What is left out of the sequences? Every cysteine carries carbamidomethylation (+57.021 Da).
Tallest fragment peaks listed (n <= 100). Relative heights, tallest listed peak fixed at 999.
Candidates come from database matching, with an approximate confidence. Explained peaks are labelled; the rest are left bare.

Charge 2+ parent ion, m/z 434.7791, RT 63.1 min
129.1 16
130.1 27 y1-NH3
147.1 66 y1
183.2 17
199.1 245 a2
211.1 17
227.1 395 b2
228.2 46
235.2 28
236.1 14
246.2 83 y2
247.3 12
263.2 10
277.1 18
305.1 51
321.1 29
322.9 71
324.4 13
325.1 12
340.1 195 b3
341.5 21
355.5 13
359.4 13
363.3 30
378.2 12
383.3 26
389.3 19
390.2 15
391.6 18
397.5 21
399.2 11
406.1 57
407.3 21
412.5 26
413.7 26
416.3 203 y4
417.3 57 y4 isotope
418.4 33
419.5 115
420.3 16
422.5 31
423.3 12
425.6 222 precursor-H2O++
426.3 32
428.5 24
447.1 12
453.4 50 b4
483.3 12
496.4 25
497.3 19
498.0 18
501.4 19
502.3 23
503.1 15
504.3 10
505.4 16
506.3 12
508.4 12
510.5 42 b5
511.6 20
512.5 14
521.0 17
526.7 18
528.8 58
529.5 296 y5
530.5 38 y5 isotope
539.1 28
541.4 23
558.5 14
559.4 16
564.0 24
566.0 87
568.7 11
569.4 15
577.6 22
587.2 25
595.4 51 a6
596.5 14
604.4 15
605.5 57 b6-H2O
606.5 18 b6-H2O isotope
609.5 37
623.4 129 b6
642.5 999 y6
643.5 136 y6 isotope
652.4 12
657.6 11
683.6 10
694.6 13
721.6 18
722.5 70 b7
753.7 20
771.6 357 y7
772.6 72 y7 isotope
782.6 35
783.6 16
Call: PEIIGIVK [99%]
Mass error: +0.8 ppm | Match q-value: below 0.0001 | From protein: Phi Mu50B-like protein (NWMN_1020, A0A0H3KDP5) | Residues: 2-9 | Protein's organism: Staphylococcus aureus

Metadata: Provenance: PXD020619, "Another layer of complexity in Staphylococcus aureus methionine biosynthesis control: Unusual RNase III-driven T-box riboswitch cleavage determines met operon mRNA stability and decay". Derived from Staphylococcus aureus subsp. aureus str. Newman. The sample: strain: Newman; material: cells; medium: chemically defined medium without methionine; treatment: methionine addition after methionine deprivation; dose: 10 mM methionine; time: 240 min after methionine addition; method: Orbitrap Elite, label-free. The proteins were cleaved with trypsin. Ions fragmented via CID. Fragment m/z values are accurate only to about 0.5.